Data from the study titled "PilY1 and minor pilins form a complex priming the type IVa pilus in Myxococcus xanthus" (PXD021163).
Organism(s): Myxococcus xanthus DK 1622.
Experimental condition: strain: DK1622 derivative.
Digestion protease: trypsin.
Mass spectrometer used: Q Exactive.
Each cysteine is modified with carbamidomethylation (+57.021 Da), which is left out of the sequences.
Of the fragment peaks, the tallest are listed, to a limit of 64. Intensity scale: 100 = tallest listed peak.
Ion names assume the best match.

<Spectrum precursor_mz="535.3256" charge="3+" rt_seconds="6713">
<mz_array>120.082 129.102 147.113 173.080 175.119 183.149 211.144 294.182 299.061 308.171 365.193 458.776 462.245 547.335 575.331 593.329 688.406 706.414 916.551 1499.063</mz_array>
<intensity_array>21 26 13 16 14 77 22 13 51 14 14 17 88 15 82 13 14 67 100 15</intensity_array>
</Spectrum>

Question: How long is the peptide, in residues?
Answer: It contains 15 residues.

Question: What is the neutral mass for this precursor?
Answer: By the relation M = (m/z − 1.00728) × 3, M is 1602.955 Da.

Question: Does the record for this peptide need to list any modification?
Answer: Negative.

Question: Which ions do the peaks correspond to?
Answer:
  147.113 y1+ +K
  294.182 y2+ +F
  593.329 y5+ +GEL
  706.414 y6+ +I
  916.551 y8+ +PI
  458.776 y8++
  211.144 b2+ +LP
  575.331 b6+
  129.102 y1-H2O+
  183.149 a2+
  547.335 a6+
  308.171 internal LGH
  365.193 internal GLGH
  462.245 internal PGLGH
  120.082 imm(F)

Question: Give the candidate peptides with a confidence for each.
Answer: LPGLGHIPIIGELFK - 99%

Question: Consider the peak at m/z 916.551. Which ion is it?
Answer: You are looking at y8+ at m/z 916.551, which corresponds to the last 8 residues (PIIGELFK), charge 1+.

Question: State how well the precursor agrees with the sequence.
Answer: Calculation gives m/z 535.3239, hence an error of +3.3 ppm.

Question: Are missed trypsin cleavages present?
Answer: No missed cleavages.

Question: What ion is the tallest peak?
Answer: Assignment for m/z 916.551: y8+, i.e. the last 8 residues (PIIGELFK), charge 1+.